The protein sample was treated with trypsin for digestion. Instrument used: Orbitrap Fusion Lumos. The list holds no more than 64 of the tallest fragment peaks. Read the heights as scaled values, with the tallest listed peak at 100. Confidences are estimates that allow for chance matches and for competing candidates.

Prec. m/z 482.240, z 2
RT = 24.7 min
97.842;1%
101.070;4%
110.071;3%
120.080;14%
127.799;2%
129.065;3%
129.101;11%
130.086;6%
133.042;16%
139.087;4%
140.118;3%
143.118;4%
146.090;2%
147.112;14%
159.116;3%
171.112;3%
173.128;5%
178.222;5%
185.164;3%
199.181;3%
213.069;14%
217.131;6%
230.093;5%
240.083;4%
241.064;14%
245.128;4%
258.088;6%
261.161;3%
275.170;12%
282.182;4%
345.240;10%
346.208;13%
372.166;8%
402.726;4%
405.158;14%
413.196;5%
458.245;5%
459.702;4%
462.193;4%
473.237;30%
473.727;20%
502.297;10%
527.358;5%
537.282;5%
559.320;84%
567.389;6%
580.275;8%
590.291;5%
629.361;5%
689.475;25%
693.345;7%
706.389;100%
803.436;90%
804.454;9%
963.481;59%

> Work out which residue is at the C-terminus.
K, lysine.

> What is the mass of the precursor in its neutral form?
962.465 Da, the result of (m/z minus 1.00728) times 2.

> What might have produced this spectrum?
C(cam)PFGGVAGAK (99%)

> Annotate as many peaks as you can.
101.070 int AG-28, 120.080 Imm-F, 129.065 int AG, 129.101 y1-18, 130.086 y1-17, 133.042 a1, 143.118 int VA-28, 147.112 y1, 171.112 int VA, 217.131 int PF-28, 230.093 a2, 240.083 b2-18, 245.128 int PF, 258.088 b2, 275.170 y3, 346.208 y4, 405.158 b3, 473.237 prec-18^2, 473.727 prec-17^2, 502.297 y6, 559.320 y7, 706.389 y8, 803.436 y9

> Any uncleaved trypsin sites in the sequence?
Count: 0.

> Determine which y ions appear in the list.
y1, y3, y4, y6, y7, y8 and y9.

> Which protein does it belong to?
Hsc70-interacting protein 2 (HIP-R, Q86DS1), residues 60 to 69.